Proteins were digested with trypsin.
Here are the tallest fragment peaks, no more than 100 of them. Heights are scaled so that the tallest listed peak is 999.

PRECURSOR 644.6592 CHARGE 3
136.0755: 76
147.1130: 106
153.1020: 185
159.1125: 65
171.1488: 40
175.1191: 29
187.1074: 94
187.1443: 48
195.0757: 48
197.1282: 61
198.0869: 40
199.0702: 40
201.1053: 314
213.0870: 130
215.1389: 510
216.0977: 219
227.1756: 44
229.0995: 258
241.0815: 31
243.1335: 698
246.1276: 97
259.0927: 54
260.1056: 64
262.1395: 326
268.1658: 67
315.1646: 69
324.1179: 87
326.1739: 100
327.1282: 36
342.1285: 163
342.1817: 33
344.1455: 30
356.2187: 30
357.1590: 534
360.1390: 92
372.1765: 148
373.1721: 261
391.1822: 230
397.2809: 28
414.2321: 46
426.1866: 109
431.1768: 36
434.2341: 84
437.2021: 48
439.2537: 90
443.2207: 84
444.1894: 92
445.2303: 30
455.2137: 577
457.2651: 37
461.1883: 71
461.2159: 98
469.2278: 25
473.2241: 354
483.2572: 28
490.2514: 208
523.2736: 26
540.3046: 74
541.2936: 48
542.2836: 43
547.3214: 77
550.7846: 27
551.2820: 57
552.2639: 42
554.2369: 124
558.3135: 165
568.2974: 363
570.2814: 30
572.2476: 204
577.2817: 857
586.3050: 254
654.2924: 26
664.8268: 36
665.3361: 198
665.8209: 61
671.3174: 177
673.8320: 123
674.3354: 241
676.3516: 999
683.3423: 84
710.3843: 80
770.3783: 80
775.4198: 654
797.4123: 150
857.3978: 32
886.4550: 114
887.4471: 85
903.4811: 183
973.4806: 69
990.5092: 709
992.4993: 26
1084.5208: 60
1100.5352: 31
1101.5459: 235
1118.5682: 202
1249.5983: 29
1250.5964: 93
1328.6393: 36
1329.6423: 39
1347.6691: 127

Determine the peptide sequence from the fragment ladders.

The neutral mass of the precursor (m/z 644.6592, 3+) is 1930.956 Da.

Series: y; read from: C-terminus; start: water plus a proton (19.018):
y1 147.1130: +128.0952 = K
y2 262.1395: +115.0265 = D
y3 391.1822: +129.0427 = E
y4 490.2514: +99.0692 = V
y5 577.2817: +87.0303 = S
y6 676.3516: +99.0699 = V
y7 775.4198: +99.0682 = V
y8 903.4811: +128.0613 = Q
y9 990.5092: +87.0281 = S
y10 1118.5682: +128.0590 = Q
y11 1249.5983: +131.0301 = M
MH+ - last y ion: 682.36 = an unassigned stretch

Reading the b ions from the N-terminus, with a proton (1.007) as the start:
b2 243.1335: +242.1262 = maybe E + L/I, or K + N; order not shown
b3 372.1765: +129.0430 = E
b4 473.2241: +101.0476 = T
b5 586.3050: +113.0809 = L/I

The complement of y 1249.5983 lies 97.07 from b 586.3050: P

These singly charged ions give only part of the sequence: <gap 242.1262>ETLPMQSQVVSVEDK. Read L as L or I.

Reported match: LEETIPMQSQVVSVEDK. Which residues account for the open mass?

- LE: calculated 242.127, observed 242.1262
The whole peptide comes to 1930.956 Da, against 1930.956 measured.

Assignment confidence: confident
Fragment assignments: {"147.11": "y1", "262.14": "y2", "391.18": "y3", "490.25": "y4", "577.28": "y5", "676.35": "y6", "775.42": "y7", "903.48": "y8", "990.51": "y9", "1118.57": "y10", "1249.60": "y11", "673.83": "y12(2+)", "243.13": "b2", "372.18": "b3", "473.22": "b4", "586.31": "b5", "373.17": "y3-18", "886.46": "y8-17", "973.48": "y9-17", "1101.55": "y10-17", "550.78": "y10-18(2+)", "1328.64": "y12-18", "1329.64": "y12-17", "664.83": "y12-18(2+)", "455.21": "b4-18", "568.30": "b5-18", "215.14": "a2", "445.23": "a4", "558.31": "a5", "159.11": "internal-VS-28", "187.11": "internal-VS", "198.09": "internal-QS-18", "201.11": "internal-PM-28", "216.10": "internal-QS", "229.10": "internal-PM", "241.08": "internal-EE-18", "259.09": "internal-EE", "260.11": "internal-MQ", "315.16": "internal-SQV", "342.13": "internal-EET-18", "342.18": "internal-IPM", "344.15": "internal-VED", "357.16": "internal-PMQ", "360.14": "internal-EET", "414.23": "internal-SQVV", "431.18": "internal-SVED", "444.19": "internal-PMQS", "572.25": "internal-PMQSQ", "671.32": "internal-PMQSQV"}